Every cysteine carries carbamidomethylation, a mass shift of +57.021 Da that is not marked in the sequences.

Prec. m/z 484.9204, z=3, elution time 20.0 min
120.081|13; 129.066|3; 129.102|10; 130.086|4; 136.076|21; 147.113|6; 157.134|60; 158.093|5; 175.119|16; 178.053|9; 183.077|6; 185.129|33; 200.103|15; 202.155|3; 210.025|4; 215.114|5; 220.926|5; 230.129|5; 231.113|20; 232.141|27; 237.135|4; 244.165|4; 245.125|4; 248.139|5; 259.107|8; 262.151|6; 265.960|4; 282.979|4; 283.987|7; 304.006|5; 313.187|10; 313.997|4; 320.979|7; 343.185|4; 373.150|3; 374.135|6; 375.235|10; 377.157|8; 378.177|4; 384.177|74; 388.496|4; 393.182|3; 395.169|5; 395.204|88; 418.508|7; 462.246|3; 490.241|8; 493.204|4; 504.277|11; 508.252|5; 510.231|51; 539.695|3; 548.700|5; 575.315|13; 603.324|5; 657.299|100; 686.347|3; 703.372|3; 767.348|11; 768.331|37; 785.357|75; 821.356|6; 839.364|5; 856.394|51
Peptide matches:
- EQHLLEQAELSR | good, 90%
Modified residues: none; Chemical formula: C61H101N19O22; Calculated monoisotopic mass: 1451.7369 Da; Precursor error: +1.7 ppm; Intensity explained: 11%; Protein match: Centrosome-associated protein CEP250 (CEP250, Q9BV73); Organism: Homo sapiens; Neutral mass: 1451.739 Da
Peak labels: 158.093 -> y1-NH3, 175.119 -> y1, 245.125 -> y2-NH3, 262.151 -> y2, 343.185 -> y6-H2O++, 375.235 -> y3, 377.157 -> b3-H2O, 395.169 -> b3, 490.241 -> b4-H2O, 504.277 -> y4, 508.252 -> b4, 575.315 -> y5, 603.324 -> b5-H2O, 686.347 -> y6-NH3, 703.372 -> y6

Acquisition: organism=Homo sapiens. Enzyme: trypsin. Peptides were fragmented with HCD and the spectra were recorded on Q Exactive HF.